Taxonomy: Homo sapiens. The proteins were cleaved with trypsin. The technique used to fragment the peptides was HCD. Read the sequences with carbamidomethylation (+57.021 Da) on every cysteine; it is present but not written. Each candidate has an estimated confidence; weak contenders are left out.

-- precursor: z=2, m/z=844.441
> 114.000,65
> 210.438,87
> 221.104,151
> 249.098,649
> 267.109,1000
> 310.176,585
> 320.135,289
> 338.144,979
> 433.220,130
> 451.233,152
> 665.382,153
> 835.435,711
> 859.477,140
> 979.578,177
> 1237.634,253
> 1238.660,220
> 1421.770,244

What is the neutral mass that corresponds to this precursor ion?
1686.867 Da, i.e. (m/z − 1.00728) × 2.

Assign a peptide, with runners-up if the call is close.
EHAIEEWKELIYK
Estimated probability: 99%

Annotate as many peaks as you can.
310.18: y2, 665.38: y5, 979.58: y7, 1237.63: y9, 1421.77: y11, 267.11: b2, 338.14: b3, 451.23: b4, 249.10: b2-H2O, 320.14: b3-H2O, 433.22: b4-H2O, 835.44: precursor-H2O^2

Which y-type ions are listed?
y2, y5, y7, y9 and y11.

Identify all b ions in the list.
b2, b3 and b4.